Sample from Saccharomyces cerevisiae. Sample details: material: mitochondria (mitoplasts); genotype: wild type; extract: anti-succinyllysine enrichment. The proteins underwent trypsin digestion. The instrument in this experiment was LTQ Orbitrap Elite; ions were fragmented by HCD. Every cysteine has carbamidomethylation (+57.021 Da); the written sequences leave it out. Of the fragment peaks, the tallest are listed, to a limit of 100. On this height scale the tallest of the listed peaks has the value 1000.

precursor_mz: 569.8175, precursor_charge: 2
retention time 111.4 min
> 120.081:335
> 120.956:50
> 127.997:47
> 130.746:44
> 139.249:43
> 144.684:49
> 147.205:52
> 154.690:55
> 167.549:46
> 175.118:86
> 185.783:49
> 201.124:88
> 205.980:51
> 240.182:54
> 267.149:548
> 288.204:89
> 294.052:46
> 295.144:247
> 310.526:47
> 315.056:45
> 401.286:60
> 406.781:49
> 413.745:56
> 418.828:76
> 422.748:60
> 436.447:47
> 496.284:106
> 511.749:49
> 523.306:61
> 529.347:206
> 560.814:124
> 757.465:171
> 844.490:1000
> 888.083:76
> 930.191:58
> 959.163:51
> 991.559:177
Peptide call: FFSK(succ)QLLR
Est. probability: 90%
Mods: succinylation on K4
Theoretical neutral mass: 1137.6182 Da
Precursor error: +1.9 ppm
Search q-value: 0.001
Protein: 2-oxoglutarate dehydrogenase, mitochondrial (KGD1, P20967)
Location: 848-855
Neutral mass: 1137.620 Da
Order not fixed by the main ion series: none
Fragment assignments: 175.118 y1 | 288.204 y2 | 401.286 y3 | 529.347 y4 | 757.465 y5 | 844.490 y6 | 422.748 y6++ | 991.559 y7 | 496.284 y7++ | 295.144 b2 | 413.745 y6-H2O++ | 267.149 a2 | 560.814 prec-H2O++ | 120.081 Imm-F